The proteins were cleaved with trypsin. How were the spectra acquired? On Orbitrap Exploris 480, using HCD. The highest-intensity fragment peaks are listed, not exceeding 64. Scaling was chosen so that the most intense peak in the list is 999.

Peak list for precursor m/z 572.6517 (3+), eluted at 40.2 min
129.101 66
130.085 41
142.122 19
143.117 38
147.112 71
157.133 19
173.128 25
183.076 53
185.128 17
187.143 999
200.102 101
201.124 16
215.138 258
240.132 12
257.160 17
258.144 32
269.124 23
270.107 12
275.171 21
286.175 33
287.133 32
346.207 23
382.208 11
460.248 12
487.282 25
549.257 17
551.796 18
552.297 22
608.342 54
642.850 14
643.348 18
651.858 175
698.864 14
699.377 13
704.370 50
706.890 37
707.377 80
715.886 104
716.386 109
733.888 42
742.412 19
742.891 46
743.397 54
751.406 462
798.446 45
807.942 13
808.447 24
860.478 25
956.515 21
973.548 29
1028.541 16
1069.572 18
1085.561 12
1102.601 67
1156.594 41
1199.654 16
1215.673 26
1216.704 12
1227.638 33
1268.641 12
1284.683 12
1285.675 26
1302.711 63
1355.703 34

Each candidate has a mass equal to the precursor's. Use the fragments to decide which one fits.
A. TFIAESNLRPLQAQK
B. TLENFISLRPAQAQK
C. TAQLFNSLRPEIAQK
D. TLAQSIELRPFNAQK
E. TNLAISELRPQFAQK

Choice D (TLAQSIELRPFNAQK). b and y ions matched in the spectrum: 4 for A, 7 for B, 6 for C, 20 for D and 4 for E.

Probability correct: 0.99
Assignments: 129.101 [y1-18]; 130.085 [y1-17]; 147.112 [y1]; 157.133 [int LA-28]; 173.128 [int SI-28]; 185.128 [int LA]; 187.143 [a2]; 200.102 [int AQ]; 201.124 [int SI]; 215.138 [b2]; 257.160 [y2-18]; 258.144 [y2-17]; 269.124 [int AQS-18]; 275.171 [y2]; 286.175 [b3]; 287.133 [int AQS]; 346.207 [y3]; 460.248 [y4]; 487.282 [y8(2+)]; 551.796 [y9(2+)]; 552.297 [y9(2+) isotope]; 608.342 [y10(2+)]; 642.850 [y11-18(2+)]; 643.348 [y11-17(2+)]; 651.858 [y11(2+)]; 704.370 [y6]; 706.890 [y12-18(2+)]; 707.377 [y12-17(2+)]; 715.886 [y12(2+)]; 716.386 [y12(2+) isotope]; 742.891 [y13-17(2+)]; 743.397 [b7]; 751.406 [y13(2+)]; 807.942 [y14(2+)]; 808.447 [y14(2+) isotope]; 860.478 [y7]; 973.548 [y8]; 1085.561 [y9-17]; 1102.601 [y9]; 1215.673 [y10]; 1285.675 [y11-17]; 1302.711 [y11]